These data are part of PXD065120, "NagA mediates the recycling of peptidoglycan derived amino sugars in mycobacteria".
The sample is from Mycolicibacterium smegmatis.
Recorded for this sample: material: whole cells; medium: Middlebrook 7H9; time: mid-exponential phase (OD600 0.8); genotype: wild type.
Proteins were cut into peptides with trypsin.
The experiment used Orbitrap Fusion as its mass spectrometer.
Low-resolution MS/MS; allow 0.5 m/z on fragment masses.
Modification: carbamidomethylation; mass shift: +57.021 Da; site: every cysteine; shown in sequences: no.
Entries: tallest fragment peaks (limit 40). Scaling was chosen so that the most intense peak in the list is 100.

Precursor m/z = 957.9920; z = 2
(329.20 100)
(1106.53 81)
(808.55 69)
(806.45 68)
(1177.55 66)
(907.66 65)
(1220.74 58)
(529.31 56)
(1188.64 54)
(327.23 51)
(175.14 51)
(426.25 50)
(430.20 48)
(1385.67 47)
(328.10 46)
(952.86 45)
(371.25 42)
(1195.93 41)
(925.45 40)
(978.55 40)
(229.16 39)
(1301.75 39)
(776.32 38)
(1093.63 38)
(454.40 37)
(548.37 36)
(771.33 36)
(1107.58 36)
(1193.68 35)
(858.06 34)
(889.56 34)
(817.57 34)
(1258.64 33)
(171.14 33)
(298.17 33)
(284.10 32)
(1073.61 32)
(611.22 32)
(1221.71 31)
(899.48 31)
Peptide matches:
1) DGATVVAIDVDGAAEDLKR - 60%
2) none of these - 40%
Ion assignments: 175.14 is y1 | 327.23 is b4-18 | 426.25 is b5-18 | 1073.61 is y10 | 1188.64 is y11 | 1301.75 is y12